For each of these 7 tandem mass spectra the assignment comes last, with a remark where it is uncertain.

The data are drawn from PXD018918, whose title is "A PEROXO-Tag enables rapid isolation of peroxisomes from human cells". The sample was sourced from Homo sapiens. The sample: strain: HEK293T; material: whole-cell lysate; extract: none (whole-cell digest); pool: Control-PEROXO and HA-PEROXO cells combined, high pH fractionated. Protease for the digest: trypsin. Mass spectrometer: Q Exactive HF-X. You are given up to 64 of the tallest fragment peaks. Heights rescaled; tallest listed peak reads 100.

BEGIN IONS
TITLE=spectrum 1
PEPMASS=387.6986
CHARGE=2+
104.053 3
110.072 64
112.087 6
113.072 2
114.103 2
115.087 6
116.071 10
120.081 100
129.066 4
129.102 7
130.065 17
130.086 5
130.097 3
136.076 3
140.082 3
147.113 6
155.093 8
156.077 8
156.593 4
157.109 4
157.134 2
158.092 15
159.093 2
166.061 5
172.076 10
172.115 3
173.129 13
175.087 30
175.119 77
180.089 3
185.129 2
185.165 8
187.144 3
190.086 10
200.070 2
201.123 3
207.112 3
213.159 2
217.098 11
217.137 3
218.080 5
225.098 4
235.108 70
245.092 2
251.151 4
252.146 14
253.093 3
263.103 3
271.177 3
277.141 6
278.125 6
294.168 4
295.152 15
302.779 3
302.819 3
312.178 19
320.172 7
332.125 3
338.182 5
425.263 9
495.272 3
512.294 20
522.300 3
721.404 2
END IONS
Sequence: no peptide assigned

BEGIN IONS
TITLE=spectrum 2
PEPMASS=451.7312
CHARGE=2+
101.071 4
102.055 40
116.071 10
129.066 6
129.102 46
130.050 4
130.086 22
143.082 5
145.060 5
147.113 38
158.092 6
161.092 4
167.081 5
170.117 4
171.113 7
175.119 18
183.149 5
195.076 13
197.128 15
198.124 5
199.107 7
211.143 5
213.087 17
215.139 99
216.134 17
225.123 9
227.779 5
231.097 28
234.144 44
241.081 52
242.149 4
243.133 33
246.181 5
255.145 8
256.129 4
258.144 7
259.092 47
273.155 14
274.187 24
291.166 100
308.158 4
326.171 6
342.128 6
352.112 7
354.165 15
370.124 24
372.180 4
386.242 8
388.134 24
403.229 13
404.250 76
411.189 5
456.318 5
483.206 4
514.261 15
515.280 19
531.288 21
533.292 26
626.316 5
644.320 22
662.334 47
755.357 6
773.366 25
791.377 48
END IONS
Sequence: none found

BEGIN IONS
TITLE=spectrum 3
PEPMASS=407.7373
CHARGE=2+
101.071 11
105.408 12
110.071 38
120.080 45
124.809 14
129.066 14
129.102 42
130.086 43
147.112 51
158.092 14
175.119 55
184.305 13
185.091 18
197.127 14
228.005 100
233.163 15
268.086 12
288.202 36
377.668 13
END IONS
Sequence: no reliable match

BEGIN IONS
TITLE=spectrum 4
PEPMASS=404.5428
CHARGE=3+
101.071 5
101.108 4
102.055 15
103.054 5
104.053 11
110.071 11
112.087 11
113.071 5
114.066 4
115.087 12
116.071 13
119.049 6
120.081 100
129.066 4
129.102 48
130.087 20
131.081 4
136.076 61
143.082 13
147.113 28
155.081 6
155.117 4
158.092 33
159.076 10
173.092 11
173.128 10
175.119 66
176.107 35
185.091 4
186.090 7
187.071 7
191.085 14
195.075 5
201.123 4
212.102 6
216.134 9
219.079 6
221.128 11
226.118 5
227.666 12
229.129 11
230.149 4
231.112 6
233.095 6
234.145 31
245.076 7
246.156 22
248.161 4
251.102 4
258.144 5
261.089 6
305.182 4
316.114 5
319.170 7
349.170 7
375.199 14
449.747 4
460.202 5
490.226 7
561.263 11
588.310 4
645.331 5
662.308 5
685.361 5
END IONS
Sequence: TPDGRPQEVGR
Match probability: 0.50
Close rivals: TKM(+15.99)NSNTIASK selected as M+1, probability 0.15
Different peptides fit this precursor.
Peak assignments for the first candidate: y1 = 175.119 | y5 = 588.310 | y6 = 685.361 | y8++ = 449.747 | y1-NH3 = 158.092 | immonium Q = 101.071 | immonium E = 102.055 | immonium R-NH3 = 112.087

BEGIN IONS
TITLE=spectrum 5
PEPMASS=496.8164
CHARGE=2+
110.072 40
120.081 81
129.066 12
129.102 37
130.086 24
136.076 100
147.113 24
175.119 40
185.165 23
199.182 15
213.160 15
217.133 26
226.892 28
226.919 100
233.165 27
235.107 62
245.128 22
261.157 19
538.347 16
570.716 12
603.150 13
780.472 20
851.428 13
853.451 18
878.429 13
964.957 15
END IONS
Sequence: none found

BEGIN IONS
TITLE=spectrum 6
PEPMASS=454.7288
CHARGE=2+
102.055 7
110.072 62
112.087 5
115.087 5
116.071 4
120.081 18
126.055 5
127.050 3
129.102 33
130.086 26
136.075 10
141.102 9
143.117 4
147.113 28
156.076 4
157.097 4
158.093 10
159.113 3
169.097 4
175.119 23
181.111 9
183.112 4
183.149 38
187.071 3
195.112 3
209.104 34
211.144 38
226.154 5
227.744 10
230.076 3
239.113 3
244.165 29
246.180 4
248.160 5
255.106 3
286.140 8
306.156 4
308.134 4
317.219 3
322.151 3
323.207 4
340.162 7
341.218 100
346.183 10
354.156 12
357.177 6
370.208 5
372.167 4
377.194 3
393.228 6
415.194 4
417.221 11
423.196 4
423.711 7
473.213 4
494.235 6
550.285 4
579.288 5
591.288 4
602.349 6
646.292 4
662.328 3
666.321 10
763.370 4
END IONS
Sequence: none found

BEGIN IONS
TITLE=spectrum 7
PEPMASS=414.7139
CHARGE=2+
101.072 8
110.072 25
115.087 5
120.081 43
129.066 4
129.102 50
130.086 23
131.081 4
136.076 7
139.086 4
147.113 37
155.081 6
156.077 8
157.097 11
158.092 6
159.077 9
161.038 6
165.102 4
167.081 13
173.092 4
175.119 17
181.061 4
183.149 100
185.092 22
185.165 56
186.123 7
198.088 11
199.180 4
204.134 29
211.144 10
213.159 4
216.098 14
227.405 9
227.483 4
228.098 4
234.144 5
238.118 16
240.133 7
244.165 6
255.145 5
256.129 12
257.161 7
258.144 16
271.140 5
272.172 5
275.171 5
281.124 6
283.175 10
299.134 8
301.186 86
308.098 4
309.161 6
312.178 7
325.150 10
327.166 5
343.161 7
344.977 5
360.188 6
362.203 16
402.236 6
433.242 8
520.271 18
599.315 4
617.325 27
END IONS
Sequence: unassigned